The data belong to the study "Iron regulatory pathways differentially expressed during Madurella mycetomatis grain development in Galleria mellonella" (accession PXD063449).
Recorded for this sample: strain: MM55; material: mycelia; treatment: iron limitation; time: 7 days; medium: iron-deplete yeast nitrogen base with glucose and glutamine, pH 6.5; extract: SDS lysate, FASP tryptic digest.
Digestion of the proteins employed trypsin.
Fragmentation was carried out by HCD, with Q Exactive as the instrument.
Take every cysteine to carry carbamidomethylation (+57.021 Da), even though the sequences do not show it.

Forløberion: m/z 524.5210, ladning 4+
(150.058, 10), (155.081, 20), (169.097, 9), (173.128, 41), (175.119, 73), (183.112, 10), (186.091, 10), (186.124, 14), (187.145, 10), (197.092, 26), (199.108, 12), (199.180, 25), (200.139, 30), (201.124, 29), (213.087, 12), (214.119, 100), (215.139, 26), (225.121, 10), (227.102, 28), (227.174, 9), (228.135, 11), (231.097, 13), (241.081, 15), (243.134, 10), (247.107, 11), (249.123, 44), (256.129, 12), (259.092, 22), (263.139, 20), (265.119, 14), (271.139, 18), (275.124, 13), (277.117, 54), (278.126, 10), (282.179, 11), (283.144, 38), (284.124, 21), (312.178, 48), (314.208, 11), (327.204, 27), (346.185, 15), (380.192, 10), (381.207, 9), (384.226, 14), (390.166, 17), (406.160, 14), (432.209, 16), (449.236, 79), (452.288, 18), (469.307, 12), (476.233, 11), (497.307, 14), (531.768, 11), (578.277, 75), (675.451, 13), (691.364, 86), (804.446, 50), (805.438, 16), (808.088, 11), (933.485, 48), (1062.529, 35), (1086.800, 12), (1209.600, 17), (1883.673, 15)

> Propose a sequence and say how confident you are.
VNILGPEYFEELLEHHR (high, 99%)

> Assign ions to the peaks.
internal-GP (155.081) | y1 (175.119) | a2 (186.124) | b2-NH3 (197.092) | internal-PE-CO (199.108) | internal-IL-CO (199.180) | internal-NI-CO (200.139) | b2 (214.119) | internal-EL-CO (215.139) | y3++ (225.121) | internal-PE (227.102) | internal-IL (227.174) | internal-NI (228.135) | internal-EE-CO (231.097) | internal-EE-H2O (241.081) | internal-EL (243.134) | internal-FE-CO (249.123) | internal-EE (259.092) | internal-HH (275.124) | internal-FE (277.117) | internal-GPE (284.124) | y2 (312.178) | b3 (327.204) | y5++ (346.185) | internal-LEH (380.192) | internal-PEY (390.166) | internal-FEE (406.160) | y3-NH3 (432.209) | y3 (449.236) | b5 (497.307) | y8++ (531.768) | y4 (578.277) | y5 (691.364) | y6 (804.446) | y7 (933.485) | y8 (1062.529) | y9 (1209.600)

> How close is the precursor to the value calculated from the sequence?
The theoretical value, m/z 524.5206, yields a relative error of +0.7 ppm.

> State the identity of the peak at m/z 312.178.
You are looking at y2 at m/z 312.178, which corresponds to the last 2 residues (HR), charge 1+.

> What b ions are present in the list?
b2, b3 and b5.

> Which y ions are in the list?
y1, y2, y3, y4, y5, y6, y7, y8 and y9.